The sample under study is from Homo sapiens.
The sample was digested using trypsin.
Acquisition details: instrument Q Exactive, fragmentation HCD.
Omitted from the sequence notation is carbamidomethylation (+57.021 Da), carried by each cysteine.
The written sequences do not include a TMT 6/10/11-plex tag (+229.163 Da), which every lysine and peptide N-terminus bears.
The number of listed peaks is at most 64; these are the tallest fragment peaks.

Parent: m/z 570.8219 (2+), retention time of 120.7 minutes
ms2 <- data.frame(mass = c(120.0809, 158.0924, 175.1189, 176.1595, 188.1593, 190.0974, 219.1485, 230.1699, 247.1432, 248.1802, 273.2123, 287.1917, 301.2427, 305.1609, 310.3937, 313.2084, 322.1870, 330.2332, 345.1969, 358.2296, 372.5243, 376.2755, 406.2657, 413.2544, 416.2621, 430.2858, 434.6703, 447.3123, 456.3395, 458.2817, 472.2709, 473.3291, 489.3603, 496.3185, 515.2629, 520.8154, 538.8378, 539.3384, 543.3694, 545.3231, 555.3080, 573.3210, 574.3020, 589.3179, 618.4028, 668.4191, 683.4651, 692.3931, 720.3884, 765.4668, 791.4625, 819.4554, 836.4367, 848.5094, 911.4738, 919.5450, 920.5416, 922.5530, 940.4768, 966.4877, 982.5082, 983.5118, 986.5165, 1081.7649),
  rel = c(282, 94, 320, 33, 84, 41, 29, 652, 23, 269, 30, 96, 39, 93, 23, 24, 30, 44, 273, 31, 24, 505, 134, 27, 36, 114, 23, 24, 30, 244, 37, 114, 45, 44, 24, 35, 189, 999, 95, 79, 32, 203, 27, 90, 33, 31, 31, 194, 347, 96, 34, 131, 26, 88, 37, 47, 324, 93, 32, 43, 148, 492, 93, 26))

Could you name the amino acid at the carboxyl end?
Arginine, written R.

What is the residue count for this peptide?
Length: 9 residues.

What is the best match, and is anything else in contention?
GAGGTFVFR
Confidence: almost certain, 99%

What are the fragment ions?
175.1189 -> y1, 322.1870 -> y2, 287.1917 -> b1, 358.2296 -> b2, 472.2709 -> b4, 573.3210 -> b5, 720.3884 -> b6, 819.4554 -> b7, 158.0924 -> y1-NH3, 305.1609 -> y2-NH3, 836.4367 -> y8-H2O, 555.3080 -> b5-H2O, 330.2332 -> a2, 545.3231 -> a5, 692.3931 -> a6, 791.4625 -> a7, 120.0809 -> F immonium, 230.1699 -> whole tag